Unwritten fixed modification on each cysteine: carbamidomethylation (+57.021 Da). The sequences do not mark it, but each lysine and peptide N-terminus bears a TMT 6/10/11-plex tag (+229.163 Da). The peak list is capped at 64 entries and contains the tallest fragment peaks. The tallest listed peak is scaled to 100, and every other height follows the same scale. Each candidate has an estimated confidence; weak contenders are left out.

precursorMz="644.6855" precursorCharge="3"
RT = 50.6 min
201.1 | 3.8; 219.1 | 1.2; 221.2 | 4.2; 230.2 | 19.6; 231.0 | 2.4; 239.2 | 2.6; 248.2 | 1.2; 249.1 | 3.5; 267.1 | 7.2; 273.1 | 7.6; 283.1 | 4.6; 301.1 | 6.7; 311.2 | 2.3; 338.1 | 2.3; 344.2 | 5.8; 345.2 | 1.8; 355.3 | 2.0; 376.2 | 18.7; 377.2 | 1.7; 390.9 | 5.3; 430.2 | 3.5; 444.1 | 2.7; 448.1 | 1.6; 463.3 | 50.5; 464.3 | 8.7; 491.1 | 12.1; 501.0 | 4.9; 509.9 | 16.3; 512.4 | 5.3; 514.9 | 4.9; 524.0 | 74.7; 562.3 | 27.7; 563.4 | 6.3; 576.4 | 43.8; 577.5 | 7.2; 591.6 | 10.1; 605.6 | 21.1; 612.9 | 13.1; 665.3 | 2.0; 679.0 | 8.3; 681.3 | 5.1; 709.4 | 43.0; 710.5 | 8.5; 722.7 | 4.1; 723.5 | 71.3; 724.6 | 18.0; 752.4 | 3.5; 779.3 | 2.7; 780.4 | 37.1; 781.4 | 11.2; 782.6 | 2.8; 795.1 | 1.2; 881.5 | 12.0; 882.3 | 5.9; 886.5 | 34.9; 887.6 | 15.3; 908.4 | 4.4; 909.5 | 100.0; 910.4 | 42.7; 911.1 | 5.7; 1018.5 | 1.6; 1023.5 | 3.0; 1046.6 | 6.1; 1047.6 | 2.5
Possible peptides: {"NFAFAEHYFLSK": "99%"}
Mods: only the fixed ones | Mass error: -0.0 ppm | Matched intensity: 80% | Bonds covered: 11 of 11 | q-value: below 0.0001 | Neutral mass: 1931.035 Da
Ions assigned:
mz,ion
376.2,y1
463.3,y2
576.4,y3
723.5,y4
886.5,y5
1023.5,y6
512.4,y6^2+
344.2,b1
491.1,b2
562.3,b3
709.4,b4
780.4,b5
909.5,b6
1046.6,b7
524.0,b7^2+
605.6,b8^2+
679.0,b9^2+
752.4,a5
881.5,a6
377.2,y1 iso1
464.3,y2 iso1
563.4,b3 iso1
577.5,y3 iso1
710.5,b4 iso1
724.6,y4 iso1
781.4,b5 iso1
887.6,y5 iso1
910.4,b6 iso1
1047.6,b7 iso1

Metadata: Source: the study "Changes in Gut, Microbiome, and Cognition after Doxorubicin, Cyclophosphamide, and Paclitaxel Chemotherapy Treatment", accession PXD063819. The sample was prepared from Mus musculus. Mice were treated with chemotherapy (doxorubicin, cyclophosphamide and paclitaxel) to relate intestinal inflammation, gut microbiome changes and cognitive changes. Proteins were quantified in one TMT multiplex combining treated and control samples, split into basic-pH super-fractions. The peptides come from proteins digested with trypsin. The instrument in this experiment was Orbitrap Eclipse. Low-resolution MS/MS; allow 0.5 m/z on fragment masses.